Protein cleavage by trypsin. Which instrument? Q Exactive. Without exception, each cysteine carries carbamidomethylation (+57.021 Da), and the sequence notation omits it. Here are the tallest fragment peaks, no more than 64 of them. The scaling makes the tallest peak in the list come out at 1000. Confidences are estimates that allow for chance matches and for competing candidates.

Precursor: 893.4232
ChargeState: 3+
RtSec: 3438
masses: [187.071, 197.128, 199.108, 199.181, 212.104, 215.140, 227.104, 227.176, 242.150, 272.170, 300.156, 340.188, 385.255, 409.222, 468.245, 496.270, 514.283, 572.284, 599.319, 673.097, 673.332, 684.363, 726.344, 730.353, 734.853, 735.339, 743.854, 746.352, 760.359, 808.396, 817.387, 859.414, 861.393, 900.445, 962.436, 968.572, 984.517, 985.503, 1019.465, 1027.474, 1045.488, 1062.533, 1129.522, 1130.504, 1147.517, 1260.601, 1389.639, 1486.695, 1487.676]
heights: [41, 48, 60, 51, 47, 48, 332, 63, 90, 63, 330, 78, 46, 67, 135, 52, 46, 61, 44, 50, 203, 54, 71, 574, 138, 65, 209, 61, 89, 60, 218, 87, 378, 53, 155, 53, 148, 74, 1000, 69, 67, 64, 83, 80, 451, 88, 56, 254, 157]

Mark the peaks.
  409.222 y3 +YAR
  572.284 y4 +Y
  673.332 y5 +T
  730.353 y6 +G
  861.393 y7 +M
  962.436 y8 +T
  1019.465 y9 +G
  1147.517 y10 +Q
  1260.601 y11 +L
  1389.639 y12 +E
  1486.695 y13 +P
  743.854 y13++
  817.387 y14++ +F
  187.071 b2 +AD
  300.156 b3 +L
  514.283 b5 +LT
  760.359 b7 +DM
  859.414 b8 +V
  1045.488 b10 +GE
  1129.522 y10-H2O
  1130.504 y10-NH3
  734.853 y13-H2O++
  735.339 y13-NH3++
  808.396 y14-H2O++
  496.270 b5-H2O
  1027.474 b10-H2O
  197.128 int LT-H2O
  199.108 int PE-CO
  199.181 int LL-CO
  215.140 int LT
  227.104 int PE
  227.176 int LL
  242.150 int LQ
  340.188 int PEL
  468.245 int PELQ

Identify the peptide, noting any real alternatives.
ADLLTDMVGEFPELQGTMGTYYAR
ID confidence: 99%

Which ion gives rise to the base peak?
The ion observed at m/z 1019.465 is y9. It represents the last 9 residues (GTMGTYYAR), charge 1+.

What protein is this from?
Glycine--tRNA ligase beta subunit (glyS, A0AAQ0JLC8, Burkholderia cepacia), residues 404 to 427 (shared; other genes: 1).

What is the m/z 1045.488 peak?
The peak at m/z 1045.488 belongs to b10, i.e. the first 10 residues (ADLLTDMVGE), charge 1+.

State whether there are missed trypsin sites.
It has none.